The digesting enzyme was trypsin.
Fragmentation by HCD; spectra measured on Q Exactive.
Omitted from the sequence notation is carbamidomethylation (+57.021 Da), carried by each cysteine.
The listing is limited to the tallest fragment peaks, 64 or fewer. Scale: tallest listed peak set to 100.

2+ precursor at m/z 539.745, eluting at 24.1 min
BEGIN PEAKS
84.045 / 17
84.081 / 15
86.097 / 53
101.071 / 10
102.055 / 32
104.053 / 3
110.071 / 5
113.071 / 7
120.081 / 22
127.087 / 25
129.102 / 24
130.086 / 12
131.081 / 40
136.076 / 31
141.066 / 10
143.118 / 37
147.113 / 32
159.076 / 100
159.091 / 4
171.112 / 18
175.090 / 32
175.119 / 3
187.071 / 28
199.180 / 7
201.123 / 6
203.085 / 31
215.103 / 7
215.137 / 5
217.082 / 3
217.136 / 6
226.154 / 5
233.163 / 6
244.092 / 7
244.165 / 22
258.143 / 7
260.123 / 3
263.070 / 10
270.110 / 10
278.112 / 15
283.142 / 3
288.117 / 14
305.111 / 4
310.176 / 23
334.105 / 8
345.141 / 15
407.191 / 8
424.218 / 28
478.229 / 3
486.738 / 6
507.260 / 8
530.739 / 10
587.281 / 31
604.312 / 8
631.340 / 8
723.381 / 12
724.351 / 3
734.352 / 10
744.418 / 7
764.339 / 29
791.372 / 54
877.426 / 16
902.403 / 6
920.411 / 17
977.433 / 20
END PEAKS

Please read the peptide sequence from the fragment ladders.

The precursor's neutral mass is 1077.475 Da, given m/z 539.745 and charge 2+.

y series, read from the C-terminus, starting from water plus a proton (19.018):
y1 147.113: +128.095 = K
y2 310.176: +163.063 = Y
y3 424.218: +114.042 = N
y4 587.281: +163.063 = Y
y5 734.352: +147.071 = F
y6 791.372: +57.020 = G
y7 920.411: +129.039 = E
y8 977.433: +57.022 = G
Subtracting the last y ion from MH+: 101.05 = T

b series, read from the N-terminus, beginning at a proton (1.007):
b2 159.076: +158.069 = a gap that may be A + S, or G + T (this step gives no order)
b3 288.117: +129.041 = E
b4 345.141: +57.024 = G

The peptide assignment is TGEGFYNYK, for which the calculated mass is 1077.477 Da.

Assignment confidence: 0.99
Assignments: 147.113 is y1 | 310.176 is y2 | 424.218 is y3 | 587.281 is y4 | 734.352 is y5 | 791.372 is y6 | 920.411 is y7 | 977.433 is y8 | 159.076 is b2 | 288.117 is b3 | 345.141 is b4 | 129.102 is y1-H2O | 130.086 is y1-NH3 | 407.191 is y3-NH3 | 902.403 is y7-H2O | 141.066 is b2-H2O | 270.110 is b3-H2O | 131.081 is a2 | 260.123 is a3 | 530.739 is precursor-H2O++ | 187.071 is internal GE | 244.092 is internal GEG | 278.112 is internal YN | 84.045 is imm(E-H2O) | 84.081 is imm(K-NH3) | 102.055 is imm(E) | 120.081 is imm(F) | 136.076 is imm(Y)